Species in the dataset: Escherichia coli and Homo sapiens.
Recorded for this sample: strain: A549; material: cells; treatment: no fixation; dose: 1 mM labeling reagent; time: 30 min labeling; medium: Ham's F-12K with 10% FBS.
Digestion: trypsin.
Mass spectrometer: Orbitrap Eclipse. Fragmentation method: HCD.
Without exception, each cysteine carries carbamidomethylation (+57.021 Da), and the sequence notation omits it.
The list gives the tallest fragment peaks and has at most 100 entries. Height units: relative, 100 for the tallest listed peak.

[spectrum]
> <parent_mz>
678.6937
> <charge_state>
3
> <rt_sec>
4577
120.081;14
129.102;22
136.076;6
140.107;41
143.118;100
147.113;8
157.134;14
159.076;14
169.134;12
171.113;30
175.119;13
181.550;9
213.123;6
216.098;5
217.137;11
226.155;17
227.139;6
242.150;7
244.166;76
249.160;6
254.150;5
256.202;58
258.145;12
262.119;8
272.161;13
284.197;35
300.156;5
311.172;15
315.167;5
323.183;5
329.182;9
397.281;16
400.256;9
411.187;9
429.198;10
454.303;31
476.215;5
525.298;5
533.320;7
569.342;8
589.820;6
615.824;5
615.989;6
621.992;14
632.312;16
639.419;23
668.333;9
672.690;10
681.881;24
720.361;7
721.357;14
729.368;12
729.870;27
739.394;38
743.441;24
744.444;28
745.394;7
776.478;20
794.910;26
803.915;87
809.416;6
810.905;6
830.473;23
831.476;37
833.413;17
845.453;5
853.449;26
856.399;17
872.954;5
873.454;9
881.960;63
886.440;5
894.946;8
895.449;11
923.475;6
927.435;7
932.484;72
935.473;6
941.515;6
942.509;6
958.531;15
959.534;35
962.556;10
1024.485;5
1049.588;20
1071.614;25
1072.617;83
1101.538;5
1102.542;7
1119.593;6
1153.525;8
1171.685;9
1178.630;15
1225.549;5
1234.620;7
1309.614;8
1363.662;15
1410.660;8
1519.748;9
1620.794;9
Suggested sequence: GITGVEDK(prop)ESWHGKPLPK (confidence 0.90)
Elemental formula: C92H144N24O28 | Calculated mass: 2033.0582 Da | Mass error: +0.5 ppm | Matched intensity: 50% | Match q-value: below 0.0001 | Taxon: Homo sapiens
Peak identities:
m/z 129.10: y(1)-H2O
m/z 143.12: a(2)
m/z 147.11: y(1)
m/z 159.08: internal-TG
m/z 171.11: b(2)
m/z 226.16: y(2)-H2O
m/z 227.14: y(2)-NH3
m/z 244.17: y(2)
m/z 254.15: b(3)-H2O
m/z 258.15: internal-TGV
m/z 272.16: b(3)
m/z 300.16: internal-DK(prop)
m/z 311.17: b(4)-H2O
m/z 323.18: internal-HGK
m/z 329.18: b(4)
m/z 411.19: internal-EDK(prop)-H2O
m/z 429.20: internal-EDK(prop)
m/z 454.30: y(4)
m/z 525.30: y(9)²⁺
m/z 589.82: y(10)²⁺
m/z 621.99: y(16)³⁺
m/z 639.42: y(6)
m/z 672.69: precursor-H2O³⁺
m/z 681.88: y(11)²⁺
m/z 739.39: y(12)²⁺
m/z 776.48: y(7)
m/z 794.91: y(13)-H2O²⁺
m/z 803.92: y(13)²⁺
m/z 853.45: y(14)²⁺
m/z 872.95: y(15)-H2O²⁺
m/z 873.45: y(15)-NH3²⁺
m/z 881.96: y(15)²⁺
m/z 923.48: y(16)-H2O²⁺
m/z 932.48: y(16)²⁺
m/z 935.47: b(17)-H2O²⁺
m/z 962.56: y(8)
m/z 1049.59: y(9)
m/z 1178.63: y(10)